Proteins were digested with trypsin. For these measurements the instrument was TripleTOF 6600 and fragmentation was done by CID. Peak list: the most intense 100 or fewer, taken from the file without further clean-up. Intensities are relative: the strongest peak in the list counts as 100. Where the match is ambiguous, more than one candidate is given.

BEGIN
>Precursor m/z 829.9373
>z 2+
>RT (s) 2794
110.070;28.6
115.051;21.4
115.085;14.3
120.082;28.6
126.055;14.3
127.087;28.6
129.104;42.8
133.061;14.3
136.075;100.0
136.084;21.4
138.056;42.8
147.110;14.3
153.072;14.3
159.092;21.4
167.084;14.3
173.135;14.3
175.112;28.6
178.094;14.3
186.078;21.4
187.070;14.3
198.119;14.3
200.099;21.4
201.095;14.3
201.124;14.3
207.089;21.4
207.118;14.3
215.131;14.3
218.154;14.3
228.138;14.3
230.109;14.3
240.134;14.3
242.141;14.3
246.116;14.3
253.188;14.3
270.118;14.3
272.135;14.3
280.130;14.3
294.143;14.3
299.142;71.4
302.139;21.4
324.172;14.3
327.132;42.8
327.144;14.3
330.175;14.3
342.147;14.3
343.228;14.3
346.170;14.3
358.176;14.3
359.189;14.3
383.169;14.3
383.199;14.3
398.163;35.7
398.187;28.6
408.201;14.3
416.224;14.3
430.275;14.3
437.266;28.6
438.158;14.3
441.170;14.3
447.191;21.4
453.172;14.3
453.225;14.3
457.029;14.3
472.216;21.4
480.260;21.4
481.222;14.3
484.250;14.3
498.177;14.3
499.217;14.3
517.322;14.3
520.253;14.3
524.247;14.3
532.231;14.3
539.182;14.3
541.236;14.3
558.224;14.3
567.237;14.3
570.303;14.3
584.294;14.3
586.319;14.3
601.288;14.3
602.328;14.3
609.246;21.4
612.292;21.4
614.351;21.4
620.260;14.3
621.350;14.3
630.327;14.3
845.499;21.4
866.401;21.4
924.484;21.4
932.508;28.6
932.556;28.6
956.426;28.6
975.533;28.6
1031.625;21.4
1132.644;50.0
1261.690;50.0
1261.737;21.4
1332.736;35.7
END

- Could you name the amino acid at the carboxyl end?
  That is lysine (K).

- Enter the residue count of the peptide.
  15 residues in total.

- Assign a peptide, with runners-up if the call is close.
  YYAETVSTLNSVLAK
Probability: 0.99
Alternatives: nothing close

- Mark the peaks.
  136.075 is Y immonium | 147.110 is y1 | 201.124 is y2-NH3 | 218.154 is y2 | 299.142 is a2 | 327.132 is b2 | 398.163 is b3 | 614.351 is y6-NH3 | 845.499 is y8 | 932.556 is y9 | 1031.625 is y10 | 1132.644 is y11 | 1261.690 is y12 | 1332.736 is y13

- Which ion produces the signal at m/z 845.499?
  The peak at m/z 845.499 belongs to y8, i.e. the last 8 residues (TLNSVLAK), charge 1+.

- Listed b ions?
  b2 and b3.

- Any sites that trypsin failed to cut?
  No, none.